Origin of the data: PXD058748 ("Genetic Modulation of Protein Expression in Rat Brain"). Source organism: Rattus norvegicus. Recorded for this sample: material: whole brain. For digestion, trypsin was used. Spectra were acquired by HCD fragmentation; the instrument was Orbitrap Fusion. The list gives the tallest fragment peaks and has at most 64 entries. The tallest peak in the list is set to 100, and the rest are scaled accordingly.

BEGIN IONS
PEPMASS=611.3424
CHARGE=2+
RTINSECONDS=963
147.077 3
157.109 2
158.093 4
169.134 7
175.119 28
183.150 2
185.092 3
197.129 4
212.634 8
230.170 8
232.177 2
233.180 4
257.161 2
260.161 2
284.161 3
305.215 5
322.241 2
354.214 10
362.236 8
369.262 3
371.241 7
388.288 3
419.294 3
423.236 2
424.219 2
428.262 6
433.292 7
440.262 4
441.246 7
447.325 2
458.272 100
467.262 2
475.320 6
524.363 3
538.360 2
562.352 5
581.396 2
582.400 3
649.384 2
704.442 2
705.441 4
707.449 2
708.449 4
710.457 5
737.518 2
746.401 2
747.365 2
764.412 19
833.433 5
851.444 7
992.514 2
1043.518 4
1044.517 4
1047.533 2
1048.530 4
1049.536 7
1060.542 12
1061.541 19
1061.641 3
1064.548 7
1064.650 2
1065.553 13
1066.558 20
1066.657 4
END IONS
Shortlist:
1) (tmtpro)-GLSSDSPVR 0.99
Elemental formula: C45[13C]7H89N13[15N]2O18
Theoretical neutral mass: 1220.6686 Da
Error: +1.4 ppm
Bonds covered: 7 of 8
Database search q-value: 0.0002
Source protein: CDGSH iron-sulfur domain-containing protein 1 (Cisd1, B0K020)
Position in protein: 2-10
Organism: Rattus norvegicus
Neutral mass: 1220.670 Da
Order taken from the database: P7-V8
Labelled peaks: 458.272: y4, 175.119: y1, 764.412: b5, 354.214: y3-17, 362.236: b1, 371.241: y3, 441.246: y4-17, 169.134: int(PV-28), 851.444: b6, 475.320: b2, 833.433: b6-18, 305.215: cleaved tag, 562.352: b3, 197.129: int(PV), 440.262: y4-18, 158.093: y1-17, 284.161: int(SPV), 185.092: int(SP), 447.325: a2, 747.365: y7, 157.109: y1-18, 649.384: b4, 257.161: y2-17, 746.401: b5-18